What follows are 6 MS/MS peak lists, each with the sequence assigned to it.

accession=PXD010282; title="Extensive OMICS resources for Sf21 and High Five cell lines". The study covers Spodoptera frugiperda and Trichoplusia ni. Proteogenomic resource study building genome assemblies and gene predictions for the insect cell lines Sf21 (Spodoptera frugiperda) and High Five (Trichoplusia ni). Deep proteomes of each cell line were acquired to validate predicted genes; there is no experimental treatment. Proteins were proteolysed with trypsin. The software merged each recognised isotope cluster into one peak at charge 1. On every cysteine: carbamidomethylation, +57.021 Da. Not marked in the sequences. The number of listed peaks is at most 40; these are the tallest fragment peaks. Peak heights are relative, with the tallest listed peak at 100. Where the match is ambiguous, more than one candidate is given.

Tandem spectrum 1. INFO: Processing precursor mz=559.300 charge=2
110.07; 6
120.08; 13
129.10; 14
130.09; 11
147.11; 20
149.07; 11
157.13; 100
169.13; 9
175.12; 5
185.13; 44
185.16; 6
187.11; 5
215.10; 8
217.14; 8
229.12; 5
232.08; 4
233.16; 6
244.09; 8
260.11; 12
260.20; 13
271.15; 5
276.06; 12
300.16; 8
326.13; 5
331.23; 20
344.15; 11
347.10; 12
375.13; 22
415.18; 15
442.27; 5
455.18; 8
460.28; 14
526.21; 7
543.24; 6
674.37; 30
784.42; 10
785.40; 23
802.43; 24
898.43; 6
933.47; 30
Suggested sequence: ALMQDVEALK 99%
Calculated mass: 1116.5849 Da
Cleavages seen: 7 of 9
Ions assigned:
147.11  y1
260.20  y2
331.23  y3
460.28  y4
674.37  y6
802.43  y7
933.47  y8
185.13  b2
129.10  y1-H2O
130.09  y1-NH3
442.27  y4-H2O
784.42  y7-H2O
785.40  y7-NH3
157.13  a2
187.11  int. DV-CO
215.10  int. DV
229.12  int. VE
244.09  int. QD
260.11  int. MQ
300.16  int. VEA
326.13  int. DVE-H2O
344.15  int. DVE
375.13  int. MQD
415.18  int. DVEA

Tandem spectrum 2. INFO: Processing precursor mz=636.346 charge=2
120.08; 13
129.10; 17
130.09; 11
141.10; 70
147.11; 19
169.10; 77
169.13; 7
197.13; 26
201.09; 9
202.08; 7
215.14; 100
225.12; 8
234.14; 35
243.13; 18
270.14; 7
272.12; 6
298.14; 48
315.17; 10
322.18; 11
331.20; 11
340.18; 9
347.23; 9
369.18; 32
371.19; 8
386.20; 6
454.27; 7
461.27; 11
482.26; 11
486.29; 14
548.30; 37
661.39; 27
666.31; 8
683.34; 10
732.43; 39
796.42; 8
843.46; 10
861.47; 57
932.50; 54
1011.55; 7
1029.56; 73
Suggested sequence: ELPAEALSNISK 99%
Calculated mass: 1270.6769 Da
Cleavages seen: 10 of 11
Ions assigned:
147.11  y1
234.14  y2
347.23  y3
461.27  y4
548.30  y5
661.39  y6
331.20  y6(2+)
732.43  y7
861.47  y8
932.50  y9
1029.56  y10
243.13  b2
340.18  b3
129.10  y1-H2O
130.09  y1-NH3
843.46  y8-H2O
1011.55  y10-H2O
225.12  b2-H2O
322.18  b3-H2O
215.14  a2
141.10  int. PA-CO
169.10  int. PA
201.09  int. AE
202.08  int. SN
272.12  int. AEA
298.14  int. PAE
315.17  int. LSN
369.18  int. PAEA
386.20  int. ALSN
482.26  int. PAEAL

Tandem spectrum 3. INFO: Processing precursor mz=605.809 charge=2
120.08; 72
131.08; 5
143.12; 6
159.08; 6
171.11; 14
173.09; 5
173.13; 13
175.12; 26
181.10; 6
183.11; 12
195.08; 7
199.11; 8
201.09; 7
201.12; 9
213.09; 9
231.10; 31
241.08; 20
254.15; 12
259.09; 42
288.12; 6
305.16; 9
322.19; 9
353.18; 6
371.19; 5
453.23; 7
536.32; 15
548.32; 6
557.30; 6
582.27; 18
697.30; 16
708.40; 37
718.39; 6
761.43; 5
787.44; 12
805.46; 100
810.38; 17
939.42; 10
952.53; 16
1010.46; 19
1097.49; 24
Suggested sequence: EEFPTATIFR 99%
Calculated mass: 1209.6030 Da
Cleavages seen: 6 of 9
Ions assigned:
175.12  y1
322.19  y2
536.32  y4
708.40  y6
805.46  y7
952.53  y8
259.09  b2
305.16  y2-NH3
787.44  y7-H2O
241.08  b2-H2O
231.10  a2
171.11  int. PT-CO
173.09  int. TA
181.10  int. PT-H2O
199.11  int. PT
371.19  int. PTAT
120.08  F immonium

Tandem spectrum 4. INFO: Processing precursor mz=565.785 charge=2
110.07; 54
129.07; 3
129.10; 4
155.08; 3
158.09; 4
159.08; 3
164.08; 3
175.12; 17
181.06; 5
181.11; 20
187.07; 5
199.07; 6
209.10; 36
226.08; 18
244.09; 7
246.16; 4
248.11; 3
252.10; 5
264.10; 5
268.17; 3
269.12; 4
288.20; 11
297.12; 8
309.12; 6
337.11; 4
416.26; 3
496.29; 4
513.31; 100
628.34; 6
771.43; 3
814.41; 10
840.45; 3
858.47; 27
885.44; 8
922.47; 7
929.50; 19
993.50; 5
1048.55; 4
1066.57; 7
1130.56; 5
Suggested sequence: HASTM(ox)LGELR 90%
Calculated mass: 1129.5550 Da
Cleavages seen: 4 of 9
Ions assigned:
175.12  y1
288.20  y2
922.47  y8
993.50  y9
209.10  b2
158.09  y1-NH3
771.43  y7-CH4SO
858.47  y8-CH4SO
929.50  y9-CH4SO
181.11  a2
1130.56  prec
110.07  H immonium

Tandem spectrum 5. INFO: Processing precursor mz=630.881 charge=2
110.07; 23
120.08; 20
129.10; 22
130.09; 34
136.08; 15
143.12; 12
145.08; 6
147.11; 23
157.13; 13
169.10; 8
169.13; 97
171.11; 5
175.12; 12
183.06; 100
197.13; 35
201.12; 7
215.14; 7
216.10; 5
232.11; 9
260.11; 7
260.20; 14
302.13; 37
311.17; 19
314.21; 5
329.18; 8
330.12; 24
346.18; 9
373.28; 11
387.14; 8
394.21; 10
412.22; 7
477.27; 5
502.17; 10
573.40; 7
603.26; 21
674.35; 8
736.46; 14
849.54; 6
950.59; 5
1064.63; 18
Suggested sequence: PVNTIYSILLK 99%
Calculated mass: 1259.7489 Da
Cleavages seen: 8 of 10
Taxon: Spodoptera frugiperda
Ions assigned:
147.11  y1
260.20  y2
373.28  y3
573.40  y5
736.46  y6
849.54  y7
950.59  y8
1064.63  y9
197.13  b2
311.17  b3
412.22  b4
129.10  y1-H2O
130.09  y1-NH3
394.21  b4-H2O
169.13  a2
201.12  int. SI
215.14  int. TI
216.10  int. NT
314.21  int. SIL
329.18  int. NTI
477.27  int. IYSI
136.08  Y immonium

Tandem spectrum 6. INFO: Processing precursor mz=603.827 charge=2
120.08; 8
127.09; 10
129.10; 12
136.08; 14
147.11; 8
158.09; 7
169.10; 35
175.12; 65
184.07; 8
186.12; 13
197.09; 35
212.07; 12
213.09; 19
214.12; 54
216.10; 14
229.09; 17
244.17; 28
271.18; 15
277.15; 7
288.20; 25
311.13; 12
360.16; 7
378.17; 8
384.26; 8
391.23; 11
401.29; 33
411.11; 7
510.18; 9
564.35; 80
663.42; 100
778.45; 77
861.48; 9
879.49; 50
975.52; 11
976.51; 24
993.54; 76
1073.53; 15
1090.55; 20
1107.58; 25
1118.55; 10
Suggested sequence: VNNTDVYLLR 99%
Calculated mass: 1205.6404 Da
Cleavages seen: 9 of 9
Ions assigned:
175.12  y1
288.20  y2
401.29  y3
564.35  y4
663.42  y5
778.45  y6
879.49  y7
993.54  y8
1107.58  y9
214.12  b2
158.09  y1-NH3
271.18  y2-NH3
384.26  y3-NH3
861.48  y7-H2O
975.52  y8-H2O
976.51  y8-NH3
1090.55  y9-NH3
197.09  b2-NH3
311.13  b3-NH3
186.12  a2
216.10  int. NT
229.09  int. NN
277.15  int. YL
378.17  int. DVY
136.08  Y immonium